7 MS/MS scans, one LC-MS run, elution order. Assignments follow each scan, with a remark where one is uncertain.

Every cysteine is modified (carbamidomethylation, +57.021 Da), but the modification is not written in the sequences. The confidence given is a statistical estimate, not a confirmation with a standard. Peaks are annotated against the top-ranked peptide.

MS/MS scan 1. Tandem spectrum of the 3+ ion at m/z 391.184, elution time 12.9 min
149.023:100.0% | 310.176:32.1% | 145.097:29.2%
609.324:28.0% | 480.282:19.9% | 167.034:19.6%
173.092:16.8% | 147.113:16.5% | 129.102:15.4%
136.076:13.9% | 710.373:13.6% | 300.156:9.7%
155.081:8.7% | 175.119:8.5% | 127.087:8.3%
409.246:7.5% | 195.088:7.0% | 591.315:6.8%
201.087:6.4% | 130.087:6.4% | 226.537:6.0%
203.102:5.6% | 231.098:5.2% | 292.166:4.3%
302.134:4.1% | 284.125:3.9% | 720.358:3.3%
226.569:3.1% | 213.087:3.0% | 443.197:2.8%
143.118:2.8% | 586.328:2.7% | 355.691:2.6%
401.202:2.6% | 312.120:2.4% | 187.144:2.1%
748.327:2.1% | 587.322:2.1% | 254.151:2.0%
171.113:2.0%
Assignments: no assignments
Plausible peptides: not identified

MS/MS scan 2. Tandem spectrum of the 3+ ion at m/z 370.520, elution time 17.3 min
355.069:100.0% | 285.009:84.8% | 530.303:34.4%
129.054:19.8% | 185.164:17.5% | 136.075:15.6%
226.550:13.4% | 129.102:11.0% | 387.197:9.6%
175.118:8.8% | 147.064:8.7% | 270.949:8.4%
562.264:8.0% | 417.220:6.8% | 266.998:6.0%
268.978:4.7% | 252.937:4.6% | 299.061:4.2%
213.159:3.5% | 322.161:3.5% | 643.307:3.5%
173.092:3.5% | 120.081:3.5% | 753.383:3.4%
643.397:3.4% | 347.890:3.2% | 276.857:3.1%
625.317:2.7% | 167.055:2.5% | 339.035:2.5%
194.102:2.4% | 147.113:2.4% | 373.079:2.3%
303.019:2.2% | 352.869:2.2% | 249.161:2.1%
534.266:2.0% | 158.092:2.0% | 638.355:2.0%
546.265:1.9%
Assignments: no assignments
Plausible peptides: unknown

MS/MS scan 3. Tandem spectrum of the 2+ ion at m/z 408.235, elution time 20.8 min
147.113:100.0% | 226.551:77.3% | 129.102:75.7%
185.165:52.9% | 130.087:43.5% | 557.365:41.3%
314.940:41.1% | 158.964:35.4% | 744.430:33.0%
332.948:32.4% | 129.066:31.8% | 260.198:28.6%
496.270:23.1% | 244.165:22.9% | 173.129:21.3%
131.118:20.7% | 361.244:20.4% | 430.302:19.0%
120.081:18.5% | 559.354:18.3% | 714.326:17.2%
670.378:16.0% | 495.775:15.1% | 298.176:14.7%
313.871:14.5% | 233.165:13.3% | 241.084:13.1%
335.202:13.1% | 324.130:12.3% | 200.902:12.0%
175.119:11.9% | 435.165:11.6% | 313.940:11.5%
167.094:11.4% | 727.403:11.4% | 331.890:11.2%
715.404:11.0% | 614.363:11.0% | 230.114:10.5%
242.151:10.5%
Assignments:
- y1 +K, 147.113
- y2 +L, 260.198
- y4 +GL, 430.302
- y5 +E, 559.354
- y7 +GQ, 744.430
- b2 +AG, 129.066
- y1-H2O, 129.102
- y1-NH3, 130.087
- y6-NH3, 670.378
- y6-H2O++, 335.202
- y7-NH3, 727.403
Plausible peptides:
1) AGQEGLLK 0.90
2) AGQEGIIK 0.05
Chemical formula: C35H62N10O12 | Calculated monoisotopic mass: 814.4549 Da | Explained intensity: 39%

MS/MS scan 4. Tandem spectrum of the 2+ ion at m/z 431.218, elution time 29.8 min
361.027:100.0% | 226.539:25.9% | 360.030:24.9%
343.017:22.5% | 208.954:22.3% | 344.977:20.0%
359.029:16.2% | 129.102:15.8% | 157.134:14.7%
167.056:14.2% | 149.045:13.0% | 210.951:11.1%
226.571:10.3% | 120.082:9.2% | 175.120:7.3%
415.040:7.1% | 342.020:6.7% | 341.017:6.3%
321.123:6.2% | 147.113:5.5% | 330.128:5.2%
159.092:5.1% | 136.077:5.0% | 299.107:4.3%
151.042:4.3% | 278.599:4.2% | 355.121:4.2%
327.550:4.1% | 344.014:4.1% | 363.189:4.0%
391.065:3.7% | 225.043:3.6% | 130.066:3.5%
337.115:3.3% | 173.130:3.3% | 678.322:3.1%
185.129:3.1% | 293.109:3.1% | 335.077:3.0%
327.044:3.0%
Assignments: no assignments
Plausible peptides: unidentified

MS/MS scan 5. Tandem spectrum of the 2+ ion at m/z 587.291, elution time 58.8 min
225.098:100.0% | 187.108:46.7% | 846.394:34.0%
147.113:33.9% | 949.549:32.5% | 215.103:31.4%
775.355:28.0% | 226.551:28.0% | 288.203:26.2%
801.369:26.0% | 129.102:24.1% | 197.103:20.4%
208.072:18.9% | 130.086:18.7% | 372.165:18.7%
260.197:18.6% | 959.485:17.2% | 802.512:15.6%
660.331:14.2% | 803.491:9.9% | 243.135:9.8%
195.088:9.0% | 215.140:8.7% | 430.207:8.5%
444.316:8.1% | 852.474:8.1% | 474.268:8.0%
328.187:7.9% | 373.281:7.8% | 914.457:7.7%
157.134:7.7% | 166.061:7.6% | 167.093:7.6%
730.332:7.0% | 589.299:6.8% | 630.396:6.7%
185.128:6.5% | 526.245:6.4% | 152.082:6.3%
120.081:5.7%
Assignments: no assignments
Plausible peptides: not identified
A peptide near this m/z would explain some peaks: SHFTAWALLK (2+, m/z 587.32): y1 147.113, b2 225.098, y2 260.197, b3 372.165, y3 373.281, y4 444.316, y5 630.396, b6 730.332, b7 801.369, b8 914.457, y8 949.549

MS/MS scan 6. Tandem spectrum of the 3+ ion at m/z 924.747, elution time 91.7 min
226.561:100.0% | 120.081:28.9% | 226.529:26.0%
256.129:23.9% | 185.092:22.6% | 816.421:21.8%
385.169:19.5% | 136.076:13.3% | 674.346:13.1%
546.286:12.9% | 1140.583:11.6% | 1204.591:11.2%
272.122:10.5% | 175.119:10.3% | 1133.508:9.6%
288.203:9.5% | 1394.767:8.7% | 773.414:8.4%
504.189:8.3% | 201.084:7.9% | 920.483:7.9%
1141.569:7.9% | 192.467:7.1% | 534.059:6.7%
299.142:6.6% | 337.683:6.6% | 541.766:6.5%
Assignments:
- y1 +R, 175.119
- y2 +L, 288.203
- y7, 816.421
- b2 +(+42.01)-AA, 185.092
- b3 +A, 256.129
- b4 +E, 385.169
- int. AAE, 272.122
- immonium F, 120.081
- immonium Y, 136.076
Plausible peptides:
1) (+42.01)-AAAEAPCYTVVFDDSSETPSTQDLR 0.90
Chemical formula: C117H178N30O46S | Calculated monoisotopic mass: 2771.2232 Da | Explained intensity: 38%

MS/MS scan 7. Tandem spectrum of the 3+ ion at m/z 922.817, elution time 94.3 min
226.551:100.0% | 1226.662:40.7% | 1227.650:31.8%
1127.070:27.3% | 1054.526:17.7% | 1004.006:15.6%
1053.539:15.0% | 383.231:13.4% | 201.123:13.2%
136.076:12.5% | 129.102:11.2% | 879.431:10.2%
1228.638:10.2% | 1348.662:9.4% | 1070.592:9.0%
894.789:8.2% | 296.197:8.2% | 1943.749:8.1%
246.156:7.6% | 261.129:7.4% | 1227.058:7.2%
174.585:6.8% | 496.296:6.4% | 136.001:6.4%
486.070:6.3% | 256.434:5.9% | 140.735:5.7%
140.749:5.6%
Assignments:
- y12, 1226.662
- y20++, 1004.006
- y21++ +V, 1053.539
- y22++ +F, 1127.070
- b2 +LS, 201.123
- b3-H2O, 296.197
- b4-H2O, 383.231
Plausible peptides:
1) LSLSLFVDSAEGLAHPSVAANDLQVGR 0.60
2) none of these 0.40

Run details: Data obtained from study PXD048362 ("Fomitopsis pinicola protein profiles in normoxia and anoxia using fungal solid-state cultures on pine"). The analysed material came from Fomitopsis pinicola. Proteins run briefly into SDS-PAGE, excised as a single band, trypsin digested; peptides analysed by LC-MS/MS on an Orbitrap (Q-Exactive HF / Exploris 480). Digestion protease: trypsin. Acquisition instrument: Orbitrap Exploris 480.